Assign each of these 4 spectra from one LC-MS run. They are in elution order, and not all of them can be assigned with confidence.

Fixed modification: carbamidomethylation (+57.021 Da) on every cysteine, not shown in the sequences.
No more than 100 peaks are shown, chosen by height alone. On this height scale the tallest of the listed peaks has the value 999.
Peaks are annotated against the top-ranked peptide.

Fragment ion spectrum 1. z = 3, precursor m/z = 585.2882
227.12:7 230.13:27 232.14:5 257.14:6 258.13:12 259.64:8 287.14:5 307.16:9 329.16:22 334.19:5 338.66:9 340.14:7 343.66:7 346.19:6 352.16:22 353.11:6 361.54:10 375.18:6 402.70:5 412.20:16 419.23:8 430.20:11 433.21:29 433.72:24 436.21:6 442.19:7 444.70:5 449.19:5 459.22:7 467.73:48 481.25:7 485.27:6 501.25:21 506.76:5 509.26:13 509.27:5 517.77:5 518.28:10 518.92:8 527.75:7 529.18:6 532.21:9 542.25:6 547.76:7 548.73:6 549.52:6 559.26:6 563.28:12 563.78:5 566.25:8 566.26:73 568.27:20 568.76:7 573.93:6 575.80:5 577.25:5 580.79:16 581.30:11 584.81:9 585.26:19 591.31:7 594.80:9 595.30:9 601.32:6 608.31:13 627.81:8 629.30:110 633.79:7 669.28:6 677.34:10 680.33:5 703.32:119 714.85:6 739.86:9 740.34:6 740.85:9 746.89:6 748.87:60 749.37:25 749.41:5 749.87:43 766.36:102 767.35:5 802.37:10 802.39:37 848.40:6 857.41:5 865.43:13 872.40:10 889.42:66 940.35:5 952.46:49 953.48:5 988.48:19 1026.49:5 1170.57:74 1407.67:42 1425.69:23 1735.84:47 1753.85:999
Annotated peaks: -
Putative peptide: no confident match

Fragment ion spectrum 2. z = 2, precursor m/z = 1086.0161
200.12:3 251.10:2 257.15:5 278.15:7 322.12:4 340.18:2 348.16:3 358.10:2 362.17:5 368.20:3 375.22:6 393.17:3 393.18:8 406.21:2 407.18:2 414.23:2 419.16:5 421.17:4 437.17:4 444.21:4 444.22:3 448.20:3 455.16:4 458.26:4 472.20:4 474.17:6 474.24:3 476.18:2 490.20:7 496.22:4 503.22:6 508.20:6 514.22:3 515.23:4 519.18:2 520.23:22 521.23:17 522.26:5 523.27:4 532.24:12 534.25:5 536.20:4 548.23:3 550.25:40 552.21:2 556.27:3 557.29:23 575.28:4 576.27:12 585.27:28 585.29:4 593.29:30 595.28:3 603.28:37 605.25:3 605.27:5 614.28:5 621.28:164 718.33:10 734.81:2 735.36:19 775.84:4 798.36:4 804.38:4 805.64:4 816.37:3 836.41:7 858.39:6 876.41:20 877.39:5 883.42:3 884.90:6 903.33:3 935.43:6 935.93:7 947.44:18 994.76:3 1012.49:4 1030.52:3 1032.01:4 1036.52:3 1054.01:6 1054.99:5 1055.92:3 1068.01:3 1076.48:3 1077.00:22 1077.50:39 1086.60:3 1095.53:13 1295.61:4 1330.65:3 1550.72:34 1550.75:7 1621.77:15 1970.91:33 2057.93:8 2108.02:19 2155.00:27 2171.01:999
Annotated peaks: y2 +MK (278.15); y3 +D (393.18); y6 +ITQ (735.36); y7 +T (836.41); y10 +GTT (1095.53); y12 +AE (1295.61); y15 +PGT (1550.72); y16 +A (1621.77); y17++ +M(ox) (884.90); y18++ +T (935.43); y19 +T (1970.91); y20 +S (2057.93); b5 (550.25); b6 +A (621.28); b7 +P (718.33); b9 +GT (876.41); b10 +A (947.44); b11 +E (1076.48); y4-H2O (503.22); y5-NH3 (605.25); b5-H2O (532.24); b6-CH4SO (557.29); b6-H2O (603.28); b9-H2O (858.39); b11-CH4SO (1012.49); a5 (522.26); a6 (593.29); precursor-CH4SO++ (1054.01); precursor-H2O++ (1077.00); precursor-NH3++ (1077.50); precursor (2171.01); internal TTM(ox)A (421.17); internal STTM(ox) (437.17); y18++ isotope (935.93)
Putative peptide: LSTTM(ox)APGTAEGTTTITQDMK (0.90)
Bonds covered: 14 of 20; Cleavage: one end was not made by the enzyme

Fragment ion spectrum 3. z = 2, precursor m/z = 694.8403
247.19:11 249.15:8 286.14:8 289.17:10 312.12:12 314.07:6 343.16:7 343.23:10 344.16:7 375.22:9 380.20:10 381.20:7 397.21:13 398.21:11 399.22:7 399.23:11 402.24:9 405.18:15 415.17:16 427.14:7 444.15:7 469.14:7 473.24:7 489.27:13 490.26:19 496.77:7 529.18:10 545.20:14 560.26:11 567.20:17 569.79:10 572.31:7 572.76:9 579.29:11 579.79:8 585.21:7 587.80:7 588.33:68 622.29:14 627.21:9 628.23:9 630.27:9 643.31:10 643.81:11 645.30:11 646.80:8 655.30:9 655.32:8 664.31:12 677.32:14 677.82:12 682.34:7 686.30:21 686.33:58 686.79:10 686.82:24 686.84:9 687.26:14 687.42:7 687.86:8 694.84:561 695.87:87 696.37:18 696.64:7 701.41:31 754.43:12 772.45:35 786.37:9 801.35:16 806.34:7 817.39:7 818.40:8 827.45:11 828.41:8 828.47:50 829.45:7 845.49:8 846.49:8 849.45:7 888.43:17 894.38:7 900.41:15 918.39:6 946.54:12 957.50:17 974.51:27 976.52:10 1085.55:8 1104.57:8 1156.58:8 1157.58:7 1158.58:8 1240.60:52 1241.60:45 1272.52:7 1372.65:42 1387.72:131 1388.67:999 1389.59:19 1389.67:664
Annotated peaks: y3 +EVK (375.22); y4 +N (489.27); y5 +V (588.33); y6 +L (701.41); y7 +A (772.45); y9 +DS (974.51); y11++ +AE (587.80); b4 (415.17); b8 (801.35); b9 +V (900.41); y7-H2O (754.43); y10-H2O (1085.55); y11-H2O (1156.58); y11-NH3++ (579.29); y12-NH3 (1240.60); precursor-NH3++ (686.33); precursor++ (694.84); precursor (1388.67); y11-NH3++ isotope (579.79); precursor-NH3++ isotope (686.84); y11-H2O isotope (1157.58); y11-H2O 2nd isotope (1158.58); y12-NH3 isotope (1241.60); precursor isotope (1389.67)
Putative peptide: MT(-h2o)AEDSALVNEVK (0.25) / MTAE(-h2o)DSALVNEVK (0.10) / other (0.65)
The doubt is over which residue is modified.

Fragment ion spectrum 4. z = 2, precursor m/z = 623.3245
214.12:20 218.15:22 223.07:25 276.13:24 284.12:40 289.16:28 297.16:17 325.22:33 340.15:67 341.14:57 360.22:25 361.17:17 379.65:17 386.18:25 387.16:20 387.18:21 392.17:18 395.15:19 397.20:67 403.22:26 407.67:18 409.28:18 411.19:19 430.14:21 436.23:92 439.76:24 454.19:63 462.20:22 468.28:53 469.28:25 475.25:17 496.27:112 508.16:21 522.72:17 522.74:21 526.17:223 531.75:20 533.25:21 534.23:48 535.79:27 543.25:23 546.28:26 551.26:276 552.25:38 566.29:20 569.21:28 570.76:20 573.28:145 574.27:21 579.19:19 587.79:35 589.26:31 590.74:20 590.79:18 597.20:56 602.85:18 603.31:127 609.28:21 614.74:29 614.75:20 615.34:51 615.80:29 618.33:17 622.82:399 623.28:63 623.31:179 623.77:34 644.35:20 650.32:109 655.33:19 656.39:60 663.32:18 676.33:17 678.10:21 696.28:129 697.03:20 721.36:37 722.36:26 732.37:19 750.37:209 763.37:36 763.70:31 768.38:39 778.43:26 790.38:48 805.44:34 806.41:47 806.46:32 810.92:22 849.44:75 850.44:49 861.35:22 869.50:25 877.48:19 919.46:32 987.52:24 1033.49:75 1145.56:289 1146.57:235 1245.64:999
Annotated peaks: y2 +AK (218.15); y4 +AA (360.22); y5 +D (475.25); y6 +A (546.28); y7 +G (603.31); y8 +F (750.37); y9 +V (849.44); y11 +S(-h2o)D (1033.49); b4 (397.20); b5 +V (496.27); y8-H2O (732.37); precursor (1245.64); y9 isotope (850.44)
Putative peptide: VIS(-h2o)DVFGADAAAK (0.50) / VISD(-h2o)VFGADAAAK (0.40)
The doubt is over which residue is modified.

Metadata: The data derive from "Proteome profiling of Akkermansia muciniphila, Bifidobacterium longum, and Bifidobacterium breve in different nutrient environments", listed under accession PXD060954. Sample from Akkermansia muciniphila ATCC BAA-835. Sample conditions: strain: ATCC BAA-835; treatment: monoculture; medium: BHI base medium; material: cell pellet; time: 24 h. Protease for the digest: trypsin. Recorded on timsTOF Pro.